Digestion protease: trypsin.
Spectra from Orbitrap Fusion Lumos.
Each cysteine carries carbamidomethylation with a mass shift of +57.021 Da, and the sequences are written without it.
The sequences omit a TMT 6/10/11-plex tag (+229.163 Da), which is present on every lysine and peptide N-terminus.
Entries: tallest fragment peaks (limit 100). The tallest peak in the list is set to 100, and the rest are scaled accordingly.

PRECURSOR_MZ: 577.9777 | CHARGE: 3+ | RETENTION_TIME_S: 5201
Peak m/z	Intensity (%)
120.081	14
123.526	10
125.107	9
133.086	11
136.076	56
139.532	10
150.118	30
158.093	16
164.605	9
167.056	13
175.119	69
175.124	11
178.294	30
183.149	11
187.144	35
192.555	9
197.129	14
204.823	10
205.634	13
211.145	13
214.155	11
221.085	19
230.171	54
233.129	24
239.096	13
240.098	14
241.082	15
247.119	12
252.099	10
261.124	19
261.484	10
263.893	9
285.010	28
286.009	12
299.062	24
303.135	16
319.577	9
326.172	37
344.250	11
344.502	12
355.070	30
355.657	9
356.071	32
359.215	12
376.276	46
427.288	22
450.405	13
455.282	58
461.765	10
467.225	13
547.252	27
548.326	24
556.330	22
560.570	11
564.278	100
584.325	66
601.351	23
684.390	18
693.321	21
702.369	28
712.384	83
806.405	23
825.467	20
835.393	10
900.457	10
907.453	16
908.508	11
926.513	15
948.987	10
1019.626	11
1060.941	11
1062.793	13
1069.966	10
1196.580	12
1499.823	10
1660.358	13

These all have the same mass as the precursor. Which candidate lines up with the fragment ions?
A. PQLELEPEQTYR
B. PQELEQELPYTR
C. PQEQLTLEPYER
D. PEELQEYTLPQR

C fits best. How many b and y ions match? 2 for A, 3 for B, 11 for C and 1 for D.

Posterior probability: 99%
Peak annotations: 136.076 -> Y immonium, 158.093 -> y1-17, 175.119 -> y1, 230.171 -> whole tag, 427.288 -> a2, 455.282 -> b2, 467.225 -> y3, 547.252 -> y4-17, 556.330 -> a3, 564.278 -> y4, 584.325 -> b3, 684.390 -> a4, 693.321 -> y5, 712.384 -> b4, 806.405 -> y6, 825.467 -> b5, 907.453 -> y7, 908.508 -> b6-18, 926.513 -> b6